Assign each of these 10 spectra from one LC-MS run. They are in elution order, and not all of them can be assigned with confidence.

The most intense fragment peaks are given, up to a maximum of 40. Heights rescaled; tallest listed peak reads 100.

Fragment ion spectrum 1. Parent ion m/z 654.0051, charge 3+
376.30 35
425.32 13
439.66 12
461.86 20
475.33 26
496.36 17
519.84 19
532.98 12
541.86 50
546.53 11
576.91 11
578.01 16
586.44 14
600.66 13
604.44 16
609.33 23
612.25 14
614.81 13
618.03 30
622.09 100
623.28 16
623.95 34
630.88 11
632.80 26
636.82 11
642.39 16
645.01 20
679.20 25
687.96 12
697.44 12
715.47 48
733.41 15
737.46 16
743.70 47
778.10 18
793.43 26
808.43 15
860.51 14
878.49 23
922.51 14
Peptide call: [TMT6plex]-HELQANC[Carbamidomethyl]YEE[Dehydrated]VK[TMT6plex] (50%) / [TMT6plex]-HELQANC[Carbamidomethyl]YE[Dehydrated]EVK[TMT6plex] (40%)
Positional isomers that this scan does not fully resolve.
Annotation (top candidate): 376.30: y_1, 461.86: b_6 2+, 475.33: y_2, 496.36: b_2, 519.84: y_6 2+, 541.86: b_7 2+, 576.91: y_7 2+, 586.44: y_3, 609.33: b_3, 612.25: y_8 2+, 687.96: b_9 2+, 697.44: y_4-H2O, 715.47: y_4, 737.46: b_4, 743.70: b_10 2+, 808.43: b_5, 860.51: y_5-H2O, 878.49: y_5, 922.51: b_6

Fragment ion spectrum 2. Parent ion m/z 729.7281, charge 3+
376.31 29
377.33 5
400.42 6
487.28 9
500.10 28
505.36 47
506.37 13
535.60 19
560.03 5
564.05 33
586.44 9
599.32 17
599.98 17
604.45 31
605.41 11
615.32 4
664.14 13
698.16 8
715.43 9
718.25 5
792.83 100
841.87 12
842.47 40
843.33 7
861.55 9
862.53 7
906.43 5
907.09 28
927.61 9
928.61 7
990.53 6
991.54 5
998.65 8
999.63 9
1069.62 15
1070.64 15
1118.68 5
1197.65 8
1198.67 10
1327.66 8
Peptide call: [TMT6plex]-Q[Deamidated]LQQAQAAGAEQEVEK[TMT6plex] (55%) / [TMT6plex]-QLQ[Deamidated]QAQAAGAEQEVEK[TMT6plex] (30%) / [TMT6plex]-QLQQ[Deamidated]AQAAGAEQEVEK[TMT6plex] (5%)
Positional isomers that this scan does not fully resolve.
Annotation (top candidate): 376.31: y_1, 377.33: y_1 isotope, 400.42: b_5 2+, 505.36: y_2, 506.37: y_2 isotope, 535.60: b_8 2+, 560.03: y_8 2+, 564.05: b_9 2+, 586.44: y_3-H2O or y_9-H2O 2+, 599.32: b_10 2+, 604.45: y_3, 605.41: y_3 isotope, 664.14: b_11 2+, 715.43: y_4-H2O, 792.83: b_13 2+, 841.87: b_14 2+, 861.55: y_5, 862.53: y_5 isotope, 927.61: b_6, 928.61: b_6 isotope, 990.53: y_6, 998.65: b_7, 1069.62: b_8, 1118.68: y_8, 1197.65: b_10

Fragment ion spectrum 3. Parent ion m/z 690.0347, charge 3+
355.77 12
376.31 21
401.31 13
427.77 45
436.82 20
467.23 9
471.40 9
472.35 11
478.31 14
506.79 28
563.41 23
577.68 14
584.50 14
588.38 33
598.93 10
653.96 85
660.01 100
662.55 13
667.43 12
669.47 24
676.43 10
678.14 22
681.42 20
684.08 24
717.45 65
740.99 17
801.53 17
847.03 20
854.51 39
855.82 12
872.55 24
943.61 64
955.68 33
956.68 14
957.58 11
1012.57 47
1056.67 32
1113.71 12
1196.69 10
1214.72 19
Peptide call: [TMT6plex]-QLLC[Carbamidomethyl]GAAIGTHEDD[Dehydrated]K[TMT6plex] (45%) / [TMT6plex]-QLLC[Carbamidomethyl]GAAIGTHED[Dehydrated]DK[TMT6plex] (45%)
Positional isomers that this scan does not fully resolve.
Annotation (top candidate): 376.31: y_1, 401.31: b_5 2+, 427.77: y_5 2+, 471.40: b_2, 472.35: b_7 2+, 478.31: y_6 2+, 506.79: y_7 2+, 563.41: y_8 2+, 584.50: b_3, 588.38: y_3, 598.93: y_9 2+ or b_10-H2O 2+, 653.96: y_11-H2O 2+, 667.43: b_11-H2O 2+, 676.43: b_11 2+, 684.08: p-H2O 3+, 717.45: y_4, 740.99: b_12 2+, 801.53: b_5, 847.03: b_14 2+ or y_14-H2O 2+, 854.51: y_5, 855.82: y_14 2+, 872.55: b_6, 943.61: b_7, 955.68: y_6, 956.68: y_6 isotope, 1012.57: y_7, 1056.67: b_8, 1113.71: b_9, 1196.69: y_9, 1214.72: b_10

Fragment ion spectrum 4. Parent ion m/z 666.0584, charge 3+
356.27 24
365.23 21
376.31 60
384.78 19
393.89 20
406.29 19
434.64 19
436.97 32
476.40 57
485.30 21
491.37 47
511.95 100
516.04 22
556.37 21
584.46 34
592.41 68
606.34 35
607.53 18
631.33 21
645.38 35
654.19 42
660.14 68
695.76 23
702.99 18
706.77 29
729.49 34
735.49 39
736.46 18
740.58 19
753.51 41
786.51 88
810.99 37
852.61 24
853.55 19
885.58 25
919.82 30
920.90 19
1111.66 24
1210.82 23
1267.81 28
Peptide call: [TMT6plex]-LLVANAGTAAVGHTDK[TMT6plex] (90%)
PTMs: a TMT 6/10/11-plex tag on the N-terminus and a TMT 6/10/11-plex tag on K16
Error: +0.8 ppm
Specificity: one end was not made by the enzyme
Annotation: 365.23: y_4 2+, 376.31: y_1, 393.89: y_5 2+, 406.29: b_6 2+, 476.40: b_8-H2O 2+, 485.30: b_8 2+, 491.37: y_2, 511.95: b_9-H2O 2+, 592.41: y_3, 606.34: b_11 2+, 660.14: p-H2O 3+, 702.99: b_13 2+, 729.49: y_4, 740.58: b_5, 753.51: b_14 2+, 786.51: y_5, 810.99: b_15 2+, 885.58: y_6, 1111.66: b_10 or y_9-NH3, 1210.82: b_11, 1267.81: b_12

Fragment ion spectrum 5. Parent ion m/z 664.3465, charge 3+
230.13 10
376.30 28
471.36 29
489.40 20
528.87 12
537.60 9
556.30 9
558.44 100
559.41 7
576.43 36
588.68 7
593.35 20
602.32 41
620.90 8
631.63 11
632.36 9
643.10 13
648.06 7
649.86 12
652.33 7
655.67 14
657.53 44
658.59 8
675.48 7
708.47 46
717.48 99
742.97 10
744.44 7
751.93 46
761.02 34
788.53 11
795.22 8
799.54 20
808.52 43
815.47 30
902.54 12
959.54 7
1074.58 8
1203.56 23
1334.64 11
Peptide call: unassigned

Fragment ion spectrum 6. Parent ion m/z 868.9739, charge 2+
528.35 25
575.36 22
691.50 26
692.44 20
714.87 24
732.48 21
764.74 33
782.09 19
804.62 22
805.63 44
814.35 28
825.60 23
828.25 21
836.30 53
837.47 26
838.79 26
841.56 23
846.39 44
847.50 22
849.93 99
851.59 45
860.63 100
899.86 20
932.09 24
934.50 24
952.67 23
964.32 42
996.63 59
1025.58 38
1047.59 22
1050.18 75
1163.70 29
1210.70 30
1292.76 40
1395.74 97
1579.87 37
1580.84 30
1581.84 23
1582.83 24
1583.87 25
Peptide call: [TMT6plex]-IGQYLTQEELSAR (50%)
Annotation: 528.35: b_3, 575.36: y_5, 691.50: b_4, 804.62: b_5, 814.35: y_7-H2O

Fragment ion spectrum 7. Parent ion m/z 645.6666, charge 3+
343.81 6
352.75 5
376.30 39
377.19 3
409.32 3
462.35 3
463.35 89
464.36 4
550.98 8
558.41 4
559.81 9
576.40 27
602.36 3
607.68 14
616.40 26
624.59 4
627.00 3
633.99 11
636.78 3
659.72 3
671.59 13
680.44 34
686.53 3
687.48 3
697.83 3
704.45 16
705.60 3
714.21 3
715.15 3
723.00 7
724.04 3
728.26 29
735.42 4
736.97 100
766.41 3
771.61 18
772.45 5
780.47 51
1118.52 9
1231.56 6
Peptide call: DC[Carbamidomethyl]HDIYNSLLQLSK[TMT6plex] (90%)
PTMs: carbamidomethylation on C2 and a TMT 6/10/11-plex tag on K14
Error: +0.5 ppm
Annotation: 352.75: y_4 2+, 376.30: y_1, 377.19: y_1 isotope, 409.32: y_5 2+, 463.35: y_2, 464.36: y_2 isotope, 558.41: y_3-H2O, 559.81: b_9 2+, 576.40: y_3, 607.68: y_13 3+ or b_10-H2O 2+, 616.40: b_10 2+, 671.59: b_11-H2O 2+, 680.44: b_11 2+, 686.53: y_4-H2O, 687.48: y_4-NH3, 704.45: y_4, 705.60: y_4 isotope, 728.26: b_12-H2O 2+ or b_12-NH3 2+, 736.97: b_12 2+, 771.61: b_13-H2O 2+, 780.47: b_13 2+, 1118.52: b_9, 1231.56: b_10

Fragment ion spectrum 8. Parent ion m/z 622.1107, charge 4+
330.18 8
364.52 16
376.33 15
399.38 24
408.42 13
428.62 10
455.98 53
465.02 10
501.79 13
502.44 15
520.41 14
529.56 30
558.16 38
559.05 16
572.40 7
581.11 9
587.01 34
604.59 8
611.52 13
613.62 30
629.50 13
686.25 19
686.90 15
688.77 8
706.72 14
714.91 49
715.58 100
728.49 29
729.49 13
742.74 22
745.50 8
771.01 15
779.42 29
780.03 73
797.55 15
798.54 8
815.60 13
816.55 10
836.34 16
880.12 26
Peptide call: [TMT6plex]-AISAGVSLEGQQLFQTIHK[TMT6plex] (99%)
PTMs: a TMT 6/10/11-plex tag on the N-terminus and a TMT 6/10/11-plex tag on K19
Error: +1.2 ppm
Specificity: one end was not made by the enzyme
Annotation: 376.33: y_1, 501.79: y_6 2+, 520.41: b_9-H2O 2+ or y_11 3+, 529.56: b_9 2+, 558.16: b_10 2+, 572.40: b_4, 587.01: y_13 3+, 629.50: b_5, 686.25: y_9 2+ or b_12 2+, 714.91: y_10 2+, 728.49: b_6, 729.49: b_6 isotope, 742.74: b_13 2+, 779.42: y_11 2+, 797.55: b_7-H2O, 798.54: b_7-H2O isotope, 815.60: b_7, 836.34: y_12 2+

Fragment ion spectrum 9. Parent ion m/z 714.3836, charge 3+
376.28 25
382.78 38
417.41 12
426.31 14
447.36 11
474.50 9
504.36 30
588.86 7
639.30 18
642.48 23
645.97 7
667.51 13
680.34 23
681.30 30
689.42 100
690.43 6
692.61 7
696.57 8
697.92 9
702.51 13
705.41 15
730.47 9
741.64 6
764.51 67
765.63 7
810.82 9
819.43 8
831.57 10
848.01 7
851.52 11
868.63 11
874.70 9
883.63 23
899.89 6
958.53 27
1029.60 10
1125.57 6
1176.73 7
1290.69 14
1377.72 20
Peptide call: [TMT6plex]-IVSLPEC[Carbamidomethyl]FN[Deamidated]SPYGAK[TMT6plex] (35%)
Annotation: 376.28: y_1, 382.78: y_5 2+, 426.31: y_6 2+, 447.36: y_2, 504.36: y_3, 642.48: b_4, 645.97: b_9 2+, 667.51: y_4, 680.34: b_10-H2O 2+, 689.42: b_10 2+, 764.51: y_5, 765.63: y_5 isotope, 819.43: b_12 2+, 848.01: b_13 2+, 851.52: y_6, 868.63: b_6, 874.70: b_14-H2O 2+, 883.63: b_14 2+, 899.89: y_14 2+, 1290.69: b_9, 1377.72: b_10

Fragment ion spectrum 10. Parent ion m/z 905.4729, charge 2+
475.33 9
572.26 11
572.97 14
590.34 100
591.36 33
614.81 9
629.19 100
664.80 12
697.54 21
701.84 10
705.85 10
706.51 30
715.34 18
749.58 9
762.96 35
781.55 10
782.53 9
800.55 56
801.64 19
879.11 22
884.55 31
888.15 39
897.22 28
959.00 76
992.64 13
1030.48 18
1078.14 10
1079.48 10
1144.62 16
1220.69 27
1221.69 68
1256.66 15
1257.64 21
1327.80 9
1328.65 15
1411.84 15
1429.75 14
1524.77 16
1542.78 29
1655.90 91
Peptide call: [TMT6plex]-NMDPLNDNIATLLH (85%)
PTMs: a TMT 6/10/11-plex tag on the N-terminus
Error: +1.0 ppm
Specificity: one end was not made by the enzyme
Annotation: 475.33: b_2, 572.26: b_3-H2O, 590.34: b_3, 591.36: b_3 isotope, 781.55: y_7, 800.55: b_5, 801.64: b_5 isotope, 992.64: y_9-H2O, 1220.69: y_11, 1256.66: b_9, 1327.80: b_10, 1411.84: b_11-NH3, 1524.77: b_12-NH3

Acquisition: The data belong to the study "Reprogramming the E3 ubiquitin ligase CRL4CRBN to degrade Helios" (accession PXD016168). Material from Homo sapiens was analysed. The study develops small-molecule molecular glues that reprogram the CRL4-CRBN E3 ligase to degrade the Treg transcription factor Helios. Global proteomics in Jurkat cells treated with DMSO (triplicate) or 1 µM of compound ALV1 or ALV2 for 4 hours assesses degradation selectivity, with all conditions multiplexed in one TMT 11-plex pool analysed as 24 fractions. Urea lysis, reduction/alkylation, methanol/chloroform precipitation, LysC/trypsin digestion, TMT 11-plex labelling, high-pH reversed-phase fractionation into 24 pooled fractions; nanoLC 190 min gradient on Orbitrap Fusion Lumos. Proteolytic enzyme: trypsin. MS/MS on Orbitrap Fusion Lumos, fragmentation by CID. MS2 resolution: low (0.5 m/z tolerance).